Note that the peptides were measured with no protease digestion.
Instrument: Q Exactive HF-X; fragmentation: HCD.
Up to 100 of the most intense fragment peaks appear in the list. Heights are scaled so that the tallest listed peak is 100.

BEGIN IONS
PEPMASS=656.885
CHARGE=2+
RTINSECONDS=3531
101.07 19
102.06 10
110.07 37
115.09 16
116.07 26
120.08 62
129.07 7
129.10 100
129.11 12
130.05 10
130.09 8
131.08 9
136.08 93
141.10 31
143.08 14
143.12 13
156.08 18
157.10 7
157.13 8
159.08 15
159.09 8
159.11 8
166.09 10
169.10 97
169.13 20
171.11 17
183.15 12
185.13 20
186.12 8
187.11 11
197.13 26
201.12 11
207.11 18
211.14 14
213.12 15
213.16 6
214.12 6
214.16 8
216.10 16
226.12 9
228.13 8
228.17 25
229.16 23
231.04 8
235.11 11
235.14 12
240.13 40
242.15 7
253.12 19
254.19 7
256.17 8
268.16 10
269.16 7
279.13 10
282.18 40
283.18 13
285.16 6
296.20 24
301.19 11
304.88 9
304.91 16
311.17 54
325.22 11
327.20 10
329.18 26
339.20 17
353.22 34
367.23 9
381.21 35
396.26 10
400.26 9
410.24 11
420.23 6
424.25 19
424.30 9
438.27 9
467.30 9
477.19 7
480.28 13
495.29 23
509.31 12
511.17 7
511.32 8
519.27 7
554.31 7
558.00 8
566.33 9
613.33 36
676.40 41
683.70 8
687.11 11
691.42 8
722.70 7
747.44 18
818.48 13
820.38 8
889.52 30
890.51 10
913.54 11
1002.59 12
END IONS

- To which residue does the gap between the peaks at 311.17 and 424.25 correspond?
  Observed difference: 113.08. Matching residue: leucine or isoleucine (L/I). Residue mass: 113.08.

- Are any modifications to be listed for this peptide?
  Nope.

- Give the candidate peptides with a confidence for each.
  AAPAIAAAPVVKSF (confidence 99%)

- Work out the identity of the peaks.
  115.09: a2
120.08: imm F
143.08: b2
166.09: y1
235.11: y2-H2O
240.13: b3
253.12: y2
256.17: int. AIA
268.16: int. APV
282.18: int. PAI
283.18: a4
296.20: int. PVV
311.17: b4
327.20: int. AIAA
339.20: int. AAPV
353.22: int. APAI
367.23: int. APVV
381.21: y3
396.26: a5
424.25: b5
467.30: a6
480.28: y4
495.29: b6
511.32: int. PVVKS
566.33: b7
676.40: y6
747.44: y7
818.48: y8
889.52: y9
1002.59: y10

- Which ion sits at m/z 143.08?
  m/z 143.08 is labelled b2, which refers to the first 2 residues (AA), charge 1+.

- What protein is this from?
  Cuticle protein 16.5 (HERILL_LOCUS3984, A0A7R8UH87), residues 107 to 120; the same sequence is also encoded elsewhere (other genes: 3).

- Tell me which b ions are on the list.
  b2, b3, b4, b5, b6 and b7.